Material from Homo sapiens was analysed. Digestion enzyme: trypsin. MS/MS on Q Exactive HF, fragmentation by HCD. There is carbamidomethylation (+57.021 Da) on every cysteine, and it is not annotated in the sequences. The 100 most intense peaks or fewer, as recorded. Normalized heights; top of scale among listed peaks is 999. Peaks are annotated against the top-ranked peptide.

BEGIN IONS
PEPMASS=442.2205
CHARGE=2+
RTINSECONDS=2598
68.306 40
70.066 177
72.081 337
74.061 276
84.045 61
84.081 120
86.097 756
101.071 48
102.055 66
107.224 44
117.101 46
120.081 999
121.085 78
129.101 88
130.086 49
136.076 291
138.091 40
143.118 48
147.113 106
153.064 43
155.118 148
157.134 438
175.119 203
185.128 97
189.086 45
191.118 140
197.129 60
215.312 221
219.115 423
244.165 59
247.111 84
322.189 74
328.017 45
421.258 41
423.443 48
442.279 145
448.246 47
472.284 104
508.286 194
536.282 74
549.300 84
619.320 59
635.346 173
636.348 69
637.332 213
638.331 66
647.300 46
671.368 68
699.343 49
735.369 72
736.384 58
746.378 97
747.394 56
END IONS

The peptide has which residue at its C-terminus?
Residue: arginine (R).

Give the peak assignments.
175.119 = y1 | 322.189 = y2 | 421.258 = y3 | 508.286 = y4 | 637.332 = y5 | 736.384 = y6 | 247.111 = b2 | 619.320 = y5-H2O | 219.115 = a2 | 72.081 = imm(V) | 84.045 = imm(E-H2O) | 102.055 = imm(E) | 120.081 = imm(F) | 121.085 = imm(F) iso1 | 638.331 = y5 iso1

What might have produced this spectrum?
M(ox)VESVFR (prob. 99%)

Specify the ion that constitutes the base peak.
m/z 120.081 is imm(F): the immonium ion of phenylalanine.